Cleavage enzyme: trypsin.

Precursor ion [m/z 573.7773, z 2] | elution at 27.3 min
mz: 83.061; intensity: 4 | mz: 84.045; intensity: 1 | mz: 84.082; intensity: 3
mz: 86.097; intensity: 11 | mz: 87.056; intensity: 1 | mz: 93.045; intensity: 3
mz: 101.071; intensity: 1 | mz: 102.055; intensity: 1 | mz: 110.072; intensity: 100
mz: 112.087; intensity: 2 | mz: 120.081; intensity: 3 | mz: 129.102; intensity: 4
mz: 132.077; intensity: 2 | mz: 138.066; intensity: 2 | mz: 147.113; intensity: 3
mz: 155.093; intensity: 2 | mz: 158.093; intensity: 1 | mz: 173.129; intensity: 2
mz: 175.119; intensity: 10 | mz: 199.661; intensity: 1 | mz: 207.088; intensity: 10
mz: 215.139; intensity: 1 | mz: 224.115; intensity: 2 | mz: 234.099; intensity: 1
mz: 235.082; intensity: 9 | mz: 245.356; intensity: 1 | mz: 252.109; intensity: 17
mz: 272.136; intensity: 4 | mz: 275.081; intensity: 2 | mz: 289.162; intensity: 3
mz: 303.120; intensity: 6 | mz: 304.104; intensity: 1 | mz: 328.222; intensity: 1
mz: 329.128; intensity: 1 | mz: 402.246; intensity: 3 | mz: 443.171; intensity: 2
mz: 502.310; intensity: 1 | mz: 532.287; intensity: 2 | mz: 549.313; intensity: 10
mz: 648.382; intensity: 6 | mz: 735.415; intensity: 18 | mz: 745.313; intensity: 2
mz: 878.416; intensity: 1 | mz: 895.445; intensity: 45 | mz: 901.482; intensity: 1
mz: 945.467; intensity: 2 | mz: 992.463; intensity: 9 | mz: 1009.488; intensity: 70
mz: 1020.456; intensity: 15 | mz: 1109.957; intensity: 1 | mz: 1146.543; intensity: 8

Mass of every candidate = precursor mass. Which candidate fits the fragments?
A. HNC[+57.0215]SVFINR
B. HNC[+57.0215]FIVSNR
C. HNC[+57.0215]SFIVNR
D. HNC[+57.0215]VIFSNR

Best fit: A
Matching the b and y ions to the spectrum gives 10 for A, 6 for B, 7 for C and 6 for D.

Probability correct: 99%
Assigned peaks:
immonium H	110.072
y8	1009.488
y7	895.445
y6	735.415
b2	252.109
immonium L/I	86.097
y4	549.313
y1	175.119
y8-17	992.463
b2-17	235.082
precursor	1146.543
y5	648.382
y2-17	272.136
y3	402.246
y2	289.162
immonium F	120.081
a2	224.115
int(NC[+57.0215])	275.081
immonium R-17	112.087
b6	745.313
y4-17	532.287
y7-17	878.416
immonium N	87.056
y1-17	158.093
b2-18	234.099